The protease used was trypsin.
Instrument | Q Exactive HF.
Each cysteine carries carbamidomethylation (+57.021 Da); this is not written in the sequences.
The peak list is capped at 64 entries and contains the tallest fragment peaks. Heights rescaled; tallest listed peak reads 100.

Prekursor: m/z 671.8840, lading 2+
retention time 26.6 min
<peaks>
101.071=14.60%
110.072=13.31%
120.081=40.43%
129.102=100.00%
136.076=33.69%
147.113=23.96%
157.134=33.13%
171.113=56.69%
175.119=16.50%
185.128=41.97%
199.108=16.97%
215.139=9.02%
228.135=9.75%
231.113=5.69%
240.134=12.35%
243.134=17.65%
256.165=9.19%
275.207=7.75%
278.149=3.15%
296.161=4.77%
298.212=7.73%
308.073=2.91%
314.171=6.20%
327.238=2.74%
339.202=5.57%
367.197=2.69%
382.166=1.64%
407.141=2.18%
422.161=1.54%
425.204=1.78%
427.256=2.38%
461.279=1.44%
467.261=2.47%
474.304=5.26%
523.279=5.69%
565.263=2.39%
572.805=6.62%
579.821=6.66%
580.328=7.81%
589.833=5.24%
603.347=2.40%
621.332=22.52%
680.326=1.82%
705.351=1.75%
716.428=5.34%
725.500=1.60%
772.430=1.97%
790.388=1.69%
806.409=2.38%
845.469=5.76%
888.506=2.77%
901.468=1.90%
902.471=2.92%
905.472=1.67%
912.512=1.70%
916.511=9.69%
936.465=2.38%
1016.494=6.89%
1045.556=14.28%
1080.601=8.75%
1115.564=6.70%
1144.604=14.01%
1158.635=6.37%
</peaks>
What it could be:
* ALIEAELEAQKK (very strong, 99%)
Mods: none
Chemical formula: C59H103N15O20
Monoisotopic mass: 1341.7504 Da
Mass error: +2.3 ppm
Share of listed intensity explained: 46%
Bond coverage: 9 of 11
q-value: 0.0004
Residues the ladder does not order: A1-L2, A9-Q10
Fragment matches: 129.102 y1-H2O+; 185.128 b2+; 157.134 a2+; 147.113 y1+; 101.071 immonium Q; 1045.556 y9+; 916.511 y8+; 580.328 y10++ isotope; 275.207 y2+; 298.212 b3+; 579.821 y10++; 1158.635 y10+; 314.171 int IEA; 845.469 y7+; 523.279 y9++; 716.428 y6+; 474.304 y4+; 296.161 int IEA-H2O; 603.347 y5+; 427.256 b4+